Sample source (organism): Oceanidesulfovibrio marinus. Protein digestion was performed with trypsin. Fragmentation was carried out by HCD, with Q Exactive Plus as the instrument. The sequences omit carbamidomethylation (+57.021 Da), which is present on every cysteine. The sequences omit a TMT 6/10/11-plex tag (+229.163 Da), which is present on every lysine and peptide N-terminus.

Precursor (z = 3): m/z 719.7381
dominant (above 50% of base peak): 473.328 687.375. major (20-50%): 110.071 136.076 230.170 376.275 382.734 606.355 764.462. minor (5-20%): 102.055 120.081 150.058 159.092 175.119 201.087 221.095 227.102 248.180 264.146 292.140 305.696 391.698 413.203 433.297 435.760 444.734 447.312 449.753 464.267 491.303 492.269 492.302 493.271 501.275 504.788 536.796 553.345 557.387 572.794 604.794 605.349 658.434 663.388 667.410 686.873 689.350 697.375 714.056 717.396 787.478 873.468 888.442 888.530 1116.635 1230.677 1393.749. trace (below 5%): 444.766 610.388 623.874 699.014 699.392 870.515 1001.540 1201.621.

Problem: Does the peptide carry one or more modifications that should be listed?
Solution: No reportable modification.

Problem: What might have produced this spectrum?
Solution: TLLTETIDNYPGHPK (very strong, 99%)

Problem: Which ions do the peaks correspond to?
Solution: y1+ +K = 376.275; y2+ +P = 473.328; y3+ +H = 610.388; y3++ = 305.696; y4+ +G = 667.410; y5+ +P = 764.462; y5++ = 382.734; y6++ +Y = 464.267; b3+ +TLL = 557.387; b4+ +T = 658.434; b5+ +E = 787.478; b6+ +T = 888.530; b8+ +ID = 1116.635; b9+ +N = 1230.677; b10+ +Y = 1393.749; b6-H2O+ = 870.515; p-NH3+++ = 714.056; int PGH = 292.140; immonium E = 102.055; immonium H = 110.071; immonium Y = 136.076; tag ion = 230.170

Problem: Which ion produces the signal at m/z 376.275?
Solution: That's y1+ at m/z 376.275, in other words the last residue (K), charge 1+.

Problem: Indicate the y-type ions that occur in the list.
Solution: y1, y2, y3, y4, y5 and y6.

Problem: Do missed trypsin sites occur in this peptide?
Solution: Count: 0.

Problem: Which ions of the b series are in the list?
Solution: b3, b4, b5, b6, b8, b9 and b10.